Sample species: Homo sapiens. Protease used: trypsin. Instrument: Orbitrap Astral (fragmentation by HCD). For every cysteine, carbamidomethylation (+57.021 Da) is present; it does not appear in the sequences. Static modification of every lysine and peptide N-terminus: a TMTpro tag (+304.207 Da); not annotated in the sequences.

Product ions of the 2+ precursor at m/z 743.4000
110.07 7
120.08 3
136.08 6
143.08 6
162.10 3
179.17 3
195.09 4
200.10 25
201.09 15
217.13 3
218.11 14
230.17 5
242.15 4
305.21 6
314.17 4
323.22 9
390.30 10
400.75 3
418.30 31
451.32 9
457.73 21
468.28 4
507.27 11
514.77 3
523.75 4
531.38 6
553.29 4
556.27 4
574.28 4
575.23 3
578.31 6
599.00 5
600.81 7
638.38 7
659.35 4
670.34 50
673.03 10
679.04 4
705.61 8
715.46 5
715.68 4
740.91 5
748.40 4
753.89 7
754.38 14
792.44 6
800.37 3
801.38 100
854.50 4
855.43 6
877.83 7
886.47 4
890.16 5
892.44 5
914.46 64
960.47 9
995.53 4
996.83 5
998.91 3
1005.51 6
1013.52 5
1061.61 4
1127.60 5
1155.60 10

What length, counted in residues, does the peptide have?
11 amino acid residues.

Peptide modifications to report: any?
None.

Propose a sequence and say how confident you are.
{"YSDMIVAAIQA": "confident"}

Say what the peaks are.
218.11	y2
468.28	b1
670.34	b3
801.38	b4
914.46	b5
1013.52	b6
1155.60	b8
200.10	y2-H2O
201.09	y2-NH3
314.17	y3-NH3
995.53	b6-H2O
143.08	int AA
242.15	int IQ
136.08	imm Y
305.21	tag ion